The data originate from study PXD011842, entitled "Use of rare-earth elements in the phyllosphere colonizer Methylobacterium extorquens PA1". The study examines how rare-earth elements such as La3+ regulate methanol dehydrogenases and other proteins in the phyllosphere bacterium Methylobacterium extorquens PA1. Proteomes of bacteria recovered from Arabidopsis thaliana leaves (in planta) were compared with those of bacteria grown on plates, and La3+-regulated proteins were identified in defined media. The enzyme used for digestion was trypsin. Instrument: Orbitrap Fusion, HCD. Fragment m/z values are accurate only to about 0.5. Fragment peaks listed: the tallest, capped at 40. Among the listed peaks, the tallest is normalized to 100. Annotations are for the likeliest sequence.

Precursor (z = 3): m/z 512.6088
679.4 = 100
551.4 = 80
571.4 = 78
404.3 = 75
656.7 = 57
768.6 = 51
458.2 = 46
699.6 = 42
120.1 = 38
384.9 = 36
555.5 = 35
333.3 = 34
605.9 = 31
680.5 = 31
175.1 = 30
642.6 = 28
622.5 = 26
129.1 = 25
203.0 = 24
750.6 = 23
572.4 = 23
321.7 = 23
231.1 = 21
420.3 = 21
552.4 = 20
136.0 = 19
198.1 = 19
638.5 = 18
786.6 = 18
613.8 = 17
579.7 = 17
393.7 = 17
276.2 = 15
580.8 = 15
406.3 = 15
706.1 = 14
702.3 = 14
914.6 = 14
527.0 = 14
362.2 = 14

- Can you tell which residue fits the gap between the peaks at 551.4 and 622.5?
  The distance between the peaks is 71.1, which fits the residue mass of alanine (A), 71.0.

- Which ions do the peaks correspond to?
  120.1 (Imm-F), 175.1 (y1), 276.2 (y5++), 321.7 (b6++), 333.3 (y3), 384.9 (b8-H2O++), 393.7 (b8++), 404.3 (y4), 420.3 (b9-H2O++), 458.2 (b10++), 551.4 (y5), 552.4 (y5 isotope), 571.4 (b5), 572.4 (b5 isotope), 622.5 (y6), 642.6 (b6), 679.4 (y7), 680.5 (y7 isotope), 699.6 (b7), 786.6 (b8), 914.6 (b10)

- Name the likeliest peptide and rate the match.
  RGMILAGSAGAFAASR
Reliability: 0.99

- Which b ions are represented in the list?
  b5, b6, b7, b8 and b10.

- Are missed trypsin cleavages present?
  The peptide has 1, after R1.

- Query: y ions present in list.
  y1, y3, y4, y5, y6 and y7.

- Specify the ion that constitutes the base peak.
  m/z 679.4 is assigned as y7, that is, the last 7 residues (GAFAASR), charge 1+.